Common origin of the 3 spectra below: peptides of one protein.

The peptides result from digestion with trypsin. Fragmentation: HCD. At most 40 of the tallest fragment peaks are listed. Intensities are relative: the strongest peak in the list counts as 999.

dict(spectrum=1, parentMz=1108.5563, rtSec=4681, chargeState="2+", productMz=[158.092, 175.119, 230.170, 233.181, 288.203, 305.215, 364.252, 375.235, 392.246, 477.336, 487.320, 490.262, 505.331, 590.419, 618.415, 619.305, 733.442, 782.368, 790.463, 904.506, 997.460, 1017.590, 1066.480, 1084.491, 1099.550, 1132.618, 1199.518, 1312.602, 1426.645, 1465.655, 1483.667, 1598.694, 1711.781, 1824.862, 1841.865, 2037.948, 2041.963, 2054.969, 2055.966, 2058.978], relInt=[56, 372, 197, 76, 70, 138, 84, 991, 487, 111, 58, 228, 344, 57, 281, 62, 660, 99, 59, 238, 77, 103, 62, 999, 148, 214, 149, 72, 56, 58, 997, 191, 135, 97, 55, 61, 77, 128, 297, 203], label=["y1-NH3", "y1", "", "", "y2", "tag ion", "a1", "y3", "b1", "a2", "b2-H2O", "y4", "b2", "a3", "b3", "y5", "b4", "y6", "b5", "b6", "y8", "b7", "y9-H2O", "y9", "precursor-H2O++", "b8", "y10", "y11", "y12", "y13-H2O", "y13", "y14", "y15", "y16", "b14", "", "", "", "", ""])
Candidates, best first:
- [TMTpro]-SLLDGNIDSSQYEDSLR 99%

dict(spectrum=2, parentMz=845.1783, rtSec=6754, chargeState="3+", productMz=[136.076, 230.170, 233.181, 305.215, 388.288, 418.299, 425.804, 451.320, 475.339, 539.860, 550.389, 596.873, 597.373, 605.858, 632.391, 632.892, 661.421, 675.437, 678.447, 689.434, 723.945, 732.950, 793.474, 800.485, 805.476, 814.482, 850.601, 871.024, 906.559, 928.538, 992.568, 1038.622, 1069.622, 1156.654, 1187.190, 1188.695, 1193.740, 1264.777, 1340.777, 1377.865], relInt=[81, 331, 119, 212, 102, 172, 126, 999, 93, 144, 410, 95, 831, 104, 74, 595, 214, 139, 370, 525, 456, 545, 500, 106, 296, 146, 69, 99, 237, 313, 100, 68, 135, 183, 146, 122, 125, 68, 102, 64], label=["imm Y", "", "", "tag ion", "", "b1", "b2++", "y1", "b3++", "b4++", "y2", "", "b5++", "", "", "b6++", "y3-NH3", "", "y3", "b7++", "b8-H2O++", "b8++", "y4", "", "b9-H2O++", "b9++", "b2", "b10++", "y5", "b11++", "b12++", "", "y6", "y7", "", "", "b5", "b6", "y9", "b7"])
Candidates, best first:
- [TMTpro]-LK[TMTpro]VEDALSYLDQVK[TMTpro] 99%

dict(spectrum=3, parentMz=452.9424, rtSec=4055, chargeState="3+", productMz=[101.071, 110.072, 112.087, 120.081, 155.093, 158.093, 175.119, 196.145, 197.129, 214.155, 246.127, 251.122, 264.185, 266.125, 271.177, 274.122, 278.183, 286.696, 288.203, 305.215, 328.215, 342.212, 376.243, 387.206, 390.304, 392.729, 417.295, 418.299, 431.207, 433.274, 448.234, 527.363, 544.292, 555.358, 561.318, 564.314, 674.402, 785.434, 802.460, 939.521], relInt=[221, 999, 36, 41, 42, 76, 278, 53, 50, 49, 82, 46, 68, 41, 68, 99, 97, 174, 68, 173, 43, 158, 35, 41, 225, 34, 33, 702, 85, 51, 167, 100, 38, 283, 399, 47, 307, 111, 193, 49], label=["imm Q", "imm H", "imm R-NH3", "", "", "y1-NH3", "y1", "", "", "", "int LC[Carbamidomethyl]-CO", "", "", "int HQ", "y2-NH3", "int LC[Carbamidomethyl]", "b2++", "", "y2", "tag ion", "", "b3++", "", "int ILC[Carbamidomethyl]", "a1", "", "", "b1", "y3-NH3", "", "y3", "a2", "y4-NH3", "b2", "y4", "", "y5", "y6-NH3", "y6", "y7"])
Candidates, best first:
- [TMTpro]-LHQILC[Carbamidomethyl]LR 99%

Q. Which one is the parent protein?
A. Paired amphipathic helix protein Sin3a (SIN3A, Q96ST3, Homo sapiens).

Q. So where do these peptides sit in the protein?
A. LKVEDALSYLDQVK (121-134), LHQILCLR (898-905), SLLDGNIDSSQYEDSLR (968-984).

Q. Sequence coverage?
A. The peptides cover 39 of the 1273 residues, i.e. 3%.